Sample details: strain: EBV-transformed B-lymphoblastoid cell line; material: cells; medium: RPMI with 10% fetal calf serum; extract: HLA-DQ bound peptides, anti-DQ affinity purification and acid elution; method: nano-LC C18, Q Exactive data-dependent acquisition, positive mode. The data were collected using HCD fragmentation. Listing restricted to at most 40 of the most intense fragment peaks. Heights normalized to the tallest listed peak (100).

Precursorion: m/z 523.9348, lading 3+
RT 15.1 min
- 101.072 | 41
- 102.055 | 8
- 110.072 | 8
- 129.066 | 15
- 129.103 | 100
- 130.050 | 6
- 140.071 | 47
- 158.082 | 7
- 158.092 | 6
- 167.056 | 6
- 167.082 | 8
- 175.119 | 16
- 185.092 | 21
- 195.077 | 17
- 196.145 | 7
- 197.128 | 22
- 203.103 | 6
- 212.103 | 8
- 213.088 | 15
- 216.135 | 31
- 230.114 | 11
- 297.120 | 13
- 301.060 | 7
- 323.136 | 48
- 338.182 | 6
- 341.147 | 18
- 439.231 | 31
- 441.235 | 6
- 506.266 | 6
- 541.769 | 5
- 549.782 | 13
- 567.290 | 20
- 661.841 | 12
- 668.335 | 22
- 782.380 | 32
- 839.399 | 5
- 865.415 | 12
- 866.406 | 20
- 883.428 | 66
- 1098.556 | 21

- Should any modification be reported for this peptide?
  Modifications to report: none.

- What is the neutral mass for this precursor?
  The m/z less the proton mass (1.00728), all multiplied by 3, is 1568.783 Da.

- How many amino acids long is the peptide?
  Its length is 13 residues.

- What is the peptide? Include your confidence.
  ETQISKTNTQTYR
How sure: 0.99

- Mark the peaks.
  y1 at 175.119 | y2 at 338.182 | y3 at 439.231 | y4 at 567.290 | y5 at 668.335 | y6 at 782.380 | y7 at 883.428 | y8^2+ at 506.266 | y9 at 1098.556 | y9^2+ at 549.782 | y1-NH3 at 158.092 | y7-H2O at 865.415 | y7-NH3 at 866.406 | y11-NH3^2+ at 661.841 | b2-H2O at 213.088 | b3-H2O at 341.147 | a1 at 102.055 | a2 at 203.103 | internal TQ-H2O at 212.103 | internal SK at 216.135 | internal TQ at 230.114 | imm(Q) at 101.072

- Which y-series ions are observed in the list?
  y1, y2, y3, y4, y5, y6, y7, y8 and y9.

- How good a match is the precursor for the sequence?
  The theoretical value, m/z 523.9338, yields a relative error of +2.0 ppm.

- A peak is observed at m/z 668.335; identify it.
  The peak at m/z 668.335 is assigned to y5, which represents the last 5 residues (TQTYR), charge 1+.